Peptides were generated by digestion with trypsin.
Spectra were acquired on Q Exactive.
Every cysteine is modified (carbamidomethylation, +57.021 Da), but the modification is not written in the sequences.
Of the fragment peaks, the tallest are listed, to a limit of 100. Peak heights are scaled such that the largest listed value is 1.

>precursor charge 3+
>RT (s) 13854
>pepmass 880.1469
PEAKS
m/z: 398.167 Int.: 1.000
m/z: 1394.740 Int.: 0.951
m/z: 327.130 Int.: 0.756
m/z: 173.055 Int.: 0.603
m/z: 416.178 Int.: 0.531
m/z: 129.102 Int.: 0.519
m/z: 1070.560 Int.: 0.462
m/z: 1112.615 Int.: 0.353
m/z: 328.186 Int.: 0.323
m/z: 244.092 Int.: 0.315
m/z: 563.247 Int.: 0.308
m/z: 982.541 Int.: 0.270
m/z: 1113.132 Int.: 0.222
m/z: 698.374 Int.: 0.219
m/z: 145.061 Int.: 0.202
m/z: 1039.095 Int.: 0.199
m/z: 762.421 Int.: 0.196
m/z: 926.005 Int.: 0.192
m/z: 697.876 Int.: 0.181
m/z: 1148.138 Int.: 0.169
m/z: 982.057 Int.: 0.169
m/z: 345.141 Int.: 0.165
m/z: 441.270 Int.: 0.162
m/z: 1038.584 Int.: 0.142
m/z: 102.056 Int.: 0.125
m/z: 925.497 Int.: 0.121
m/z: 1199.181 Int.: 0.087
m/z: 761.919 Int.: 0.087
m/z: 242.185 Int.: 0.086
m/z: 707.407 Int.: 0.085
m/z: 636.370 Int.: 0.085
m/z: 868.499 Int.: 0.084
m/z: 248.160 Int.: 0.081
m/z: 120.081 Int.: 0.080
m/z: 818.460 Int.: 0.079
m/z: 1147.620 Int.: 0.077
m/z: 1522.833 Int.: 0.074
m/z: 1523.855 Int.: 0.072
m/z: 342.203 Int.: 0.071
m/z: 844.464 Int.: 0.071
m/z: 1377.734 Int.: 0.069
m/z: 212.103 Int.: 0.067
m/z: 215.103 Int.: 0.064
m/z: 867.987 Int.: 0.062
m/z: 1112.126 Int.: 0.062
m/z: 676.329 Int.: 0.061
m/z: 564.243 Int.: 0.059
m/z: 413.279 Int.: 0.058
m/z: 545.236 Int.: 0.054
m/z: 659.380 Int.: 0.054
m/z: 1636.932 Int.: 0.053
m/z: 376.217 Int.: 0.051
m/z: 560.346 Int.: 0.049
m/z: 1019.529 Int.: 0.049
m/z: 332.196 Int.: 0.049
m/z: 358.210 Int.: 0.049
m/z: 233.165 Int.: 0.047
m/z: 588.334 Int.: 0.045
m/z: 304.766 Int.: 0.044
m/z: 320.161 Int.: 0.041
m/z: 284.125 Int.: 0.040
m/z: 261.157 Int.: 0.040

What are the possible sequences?
[Carbamyl]-EATAFLLDVLKPNLPEHAFLQTK
Conf.: 90%

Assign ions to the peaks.
248.160 y2; 376.217 y3; 636.370 y5; 707.407 y6; 844.464 y7; 1070.560 y9; 1394.740 y12; 697.876 y12^2; 1522.833 y13; 761.919 y13^2; 818.460 y14^2; 867.987 y15^2; 982.057 y17^2; 1038.584 y18^2; 1112.126 y19^2; 173.055 b1; 244.092 b2; 345.141 b3; 416.178 b4; 563.247 b5; 676.329 b6; 129.102 y1-18; 358.210 y3-18; 327.130 b3-18; 398.167 b4-18; 545.236 b5-18; 145.061 a1; 212.103 internal PN; 215.103 internal DV; 233.165 internal FL-28; 242.185 internal LK; 261.157 internal FL; 320.161 internal TAF; 328.186 internal LDV; 332.196 internal AFL; 342.203 internal LLD; 441.270 internal LLDV; 102.056 imm. E; 120.081 imm. F; 698.374 y12^2 iso1; 1039.095 y18^2 iso1

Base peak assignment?
m/z 398.167, ion b4-18, the first 4 residues (EATA), charge 1+ after loss of water.

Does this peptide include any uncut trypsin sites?
There are none.

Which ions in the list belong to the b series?
b1, b2, b3, b4, b5 and b6.